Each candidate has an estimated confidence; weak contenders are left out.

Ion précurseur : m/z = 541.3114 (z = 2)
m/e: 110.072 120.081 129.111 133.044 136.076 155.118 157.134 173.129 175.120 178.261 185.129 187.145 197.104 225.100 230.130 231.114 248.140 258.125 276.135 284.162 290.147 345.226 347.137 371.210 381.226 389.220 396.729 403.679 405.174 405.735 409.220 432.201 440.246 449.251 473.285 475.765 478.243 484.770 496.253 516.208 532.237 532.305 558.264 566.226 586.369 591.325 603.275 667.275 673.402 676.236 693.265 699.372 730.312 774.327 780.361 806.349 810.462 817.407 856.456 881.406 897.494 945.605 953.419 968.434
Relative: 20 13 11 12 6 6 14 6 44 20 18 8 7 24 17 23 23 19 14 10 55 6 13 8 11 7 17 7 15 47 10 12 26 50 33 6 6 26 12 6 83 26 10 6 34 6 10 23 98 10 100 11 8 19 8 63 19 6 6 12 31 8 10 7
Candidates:
* LASHSLGAGLR | 0.99
PTMs: none
Molecular formula: C46H80N16O14
Protein: Cation transport ATPase protein (fixIf, Q2JYE6)
Location: 26-36
Protein's organism: Rhizobium etli
Neutral mass: 1080.608 Da
Residues whose order the peaks leave open: G7-A8, G9-L10
Explained peaks: y7 673.40, y9 2+ 449.25, y8 2+ 405.74, y1 175.12, y6 586.37, y5 473.29, y9 897.49, y10 2+ 484.77, p-H2O 2+ 532.31, y9-H2O 2+ 440.25, int. SH 225.10, imm. H 110.07, y8 810.46, b2 185.13, y8-H2O 2+ 396.73, a2 157.13, b5 496.25, a4 381.23, b4 409.22, int. SH-CO 197.10, y3 345.23, y10-H2O 2+ 475.77, b5-H2O 478.24, b6-H2O 591.33
Likely also present: QFIC[Carbamidomethyl]QDDR/2 at m/z 541.24, with b2 276.14, y2 290.15, b3 389.22, y3 405.17, y5 693.27, y6 806.35, y7 953.42

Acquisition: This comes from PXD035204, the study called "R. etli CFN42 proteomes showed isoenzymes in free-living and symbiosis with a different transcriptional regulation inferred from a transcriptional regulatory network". Species of origin: Rhizobium etli CFN 42. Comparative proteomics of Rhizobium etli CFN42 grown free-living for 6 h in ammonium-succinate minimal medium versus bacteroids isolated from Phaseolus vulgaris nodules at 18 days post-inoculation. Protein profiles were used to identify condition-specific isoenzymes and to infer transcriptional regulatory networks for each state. Recorded for this sample: strain: CFN42; material: bacteroids from root nodules; setting: symbiosis with Phaseolus vulgaris; time: 18 days post-inoculation. The digest was prepared with trypsin. Mass spectrometer LTQ, fragmentation HCD.